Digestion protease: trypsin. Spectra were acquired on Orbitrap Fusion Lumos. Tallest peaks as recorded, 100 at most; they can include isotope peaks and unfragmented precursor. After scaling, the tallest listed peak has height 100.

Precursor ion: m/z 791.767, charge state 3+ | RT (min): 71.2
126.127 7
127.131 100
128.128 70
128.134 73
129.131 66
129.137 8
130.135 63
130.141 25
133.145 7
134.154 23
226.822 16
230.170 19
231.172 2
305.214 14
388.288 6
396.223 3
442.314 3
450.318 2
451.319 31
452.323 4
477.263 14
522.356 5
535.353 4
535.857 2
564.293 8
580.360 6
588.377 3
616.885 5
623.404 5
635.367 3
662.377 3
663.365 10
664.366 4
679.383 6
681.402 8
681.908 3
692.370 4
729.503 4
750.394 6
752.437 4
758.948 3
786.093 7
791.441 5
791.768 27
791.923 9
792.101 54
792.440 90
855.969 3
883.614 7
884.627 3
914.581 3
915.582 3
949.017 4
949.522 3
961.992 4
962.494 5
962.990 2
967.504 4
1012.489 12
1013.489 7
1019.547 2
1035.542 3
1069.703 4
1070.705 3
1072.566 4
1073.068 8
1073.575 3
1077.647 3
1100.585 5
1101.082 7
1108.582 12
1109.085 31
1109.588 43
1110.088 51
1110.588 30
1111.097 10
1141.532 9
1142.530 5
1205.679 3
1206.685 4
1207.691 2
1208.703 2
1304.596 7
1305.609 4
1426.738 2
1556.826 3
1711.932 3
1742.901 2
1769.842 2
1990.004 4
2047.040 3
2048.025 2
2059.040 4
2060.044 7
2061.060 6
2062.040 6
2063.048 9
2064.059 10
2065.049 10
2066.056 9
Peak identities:
451.32 → y1
883.61 → y2
442.31 → y2^2+
1069.70 → y3
535.35 → y3^2+
616.89 → y4^2+
681.40 → y5^2+
855.97 → y8^2+
949.02 → y10^2+
477.26 → b2
564.29 → b3
663.37 → b4
750.39 → b5
1012.49 → b7
1141.53 → b8
1304.60 → b9
961.99 → b11^2+
635.37 → a4
786.09 → precursor-NH3^3+
791.77 → precursor^3+
305.21 → tag ion
126.13 → reporter
127.13 → reporter
128.13 → reporter
128.13 → reporter
129.13 → reporter
129.14 → reporter
130.14 → reporter
130.14 → reporter
133.15 → reporter
134.15 → reporter
452.32 → y1 M+1
535.86 → y3^2+ M+1
664.37 → b4 M+1
681.91 → y5^2+ M+1
792.10 → precursor^3+ M+1
792.44 → precursor^3+ M+2
949.52 → y10^2+ M+1
962.49 → b11^2+ M+1
962.99 → b11^2+ M+2
1013.49 → b7 M+1
1070.71 → y3 M+1
1142.53 → b8 M+1
1305.61 → b9 M+1
Sequence: [TMTpro]-GDSVSFDEYWK[TMTpro]K[TMTpro] (99%)
Modifications: a TMTpro tag on the N-terminus, a TMTpro tag on K11 and a TMTpro tag on K12
Chemical formula: C91[13C]21H168N18[15N]6O31
Theoretical neutral mass: 2372.2834 Da
Cleavages seen: 9 of 11
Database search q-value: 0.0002
Residues the ladder does not order: G1-D2, F6-D7